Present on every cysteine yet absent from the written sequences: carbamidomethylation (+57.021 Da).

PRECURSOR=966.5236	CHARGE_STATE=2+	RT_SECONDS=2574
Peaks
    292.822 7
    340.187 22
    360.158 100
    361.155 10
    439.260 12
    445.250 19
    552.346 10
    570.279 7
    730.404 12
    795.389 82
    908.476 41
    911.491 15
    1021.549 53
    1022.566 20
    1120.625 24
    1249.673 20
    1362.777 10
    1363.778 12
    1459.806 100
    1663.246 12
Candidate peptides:
1. LMDLPLEVILPFSSTEK [99%]
Elemental formula: C89H146N18O27S
Bonds covered: 7 of 16
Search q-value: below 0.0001
Residues the ladder does not order: L1-D3, P5-L6, P11-K17
Peak assignments: 795.389: y_7, 908.476: y_8, 1021.549: y_9, 1120.625: y_10, 1249.673: y_11, 1459.806: y_13, 730.404: y_13++, 360.158: b_3, 911.491: b_8, 1363.778: b_12-H2O, 340.187: internal PLE

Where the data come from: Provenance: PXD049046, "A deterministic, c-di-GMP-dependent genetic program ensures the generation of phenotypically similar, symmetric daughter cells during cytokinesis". This sample is of Myxococcus xanthus origin. Sample details: material: cells; treatment: biotin 100 µM and cephalexin 35 µg/ml; time: 4 h; medium: 1% CTT liquid medium; extract: streptavidin enrichment of biotinylated proteins, on-bead tryptic digest. Protein cleavage by trypsin. Instrument: Orbitrap Exploris 480, HCD.